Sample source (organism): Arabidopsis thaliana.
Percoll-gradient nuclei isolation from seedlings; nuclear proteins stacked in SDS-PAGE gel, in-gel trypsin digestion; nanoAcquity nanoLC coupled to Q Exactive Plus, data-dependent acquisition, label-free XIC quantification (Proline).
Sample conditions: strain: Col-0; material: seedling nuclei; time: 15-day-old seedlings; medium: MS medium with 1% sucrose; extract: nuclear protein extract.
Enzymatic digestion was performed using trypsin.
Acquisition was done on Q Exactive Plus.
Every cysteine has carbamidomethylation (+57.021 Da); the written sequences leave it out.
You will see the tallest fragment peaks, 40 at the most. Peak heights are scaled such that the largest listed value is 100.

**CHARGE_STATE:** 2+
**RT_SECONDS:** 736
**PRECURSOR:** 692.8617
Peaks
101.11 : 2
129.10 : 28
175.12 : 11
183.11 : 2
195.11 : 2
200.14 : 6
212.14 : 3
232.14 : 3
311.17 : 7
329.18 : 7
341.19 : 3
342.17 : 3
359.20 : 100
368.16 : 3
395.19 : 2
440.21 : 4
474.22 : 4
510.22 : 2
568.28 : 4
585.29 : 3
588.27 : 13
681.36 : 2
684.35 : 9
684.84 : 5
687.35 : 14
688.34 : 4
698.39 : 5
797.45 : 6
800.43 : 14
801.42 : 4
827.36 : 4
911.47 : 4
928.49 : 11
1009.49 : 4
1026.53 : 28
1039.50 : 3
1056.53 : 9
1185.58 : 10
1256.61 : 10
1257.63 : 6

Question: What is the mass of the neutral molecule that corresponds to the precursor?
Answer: It is 1383.709 Da, since (m/z − 1.00728) × 2 gives that value.

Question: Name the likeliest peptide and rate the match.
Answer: KAEQQLVNDPSR
Conf.: 99%
Runners-up: none close

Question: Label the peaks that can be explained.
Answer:
175.12 y(1)
359.20 y(3)
588.27 y(5)
687.35 y(6)
800.43 y(7)
928.49 y(8)
1056.53 y(9)
1185.58 y(10)
1256.61 y(11)
200.14 b(2)
329.18 b(3)
585.29 b(5)
698.39 b(6)
797.45 b(7)
1026.53 b(9)
341.19 y(3)-H2O
342.17 y(3)-NH3
911.47 y(8)-NH3
1039.50 y(9)-NH3
183.11 b(2)-NH3
311.17 b(3)-H2O
440.21 b(4)-NH3
568.28 b(5)-NH3
681.36 b(6)-NH3
1009.49 b(9)-NH3
101.11 a(1)
684.35 prec-NH3^2+

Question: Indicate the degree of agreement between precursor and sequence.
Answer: Theoretical m/z = 692.8626, thus error = -1.3 ppm.

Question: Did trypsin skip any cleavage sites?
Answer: 1, namely after K1.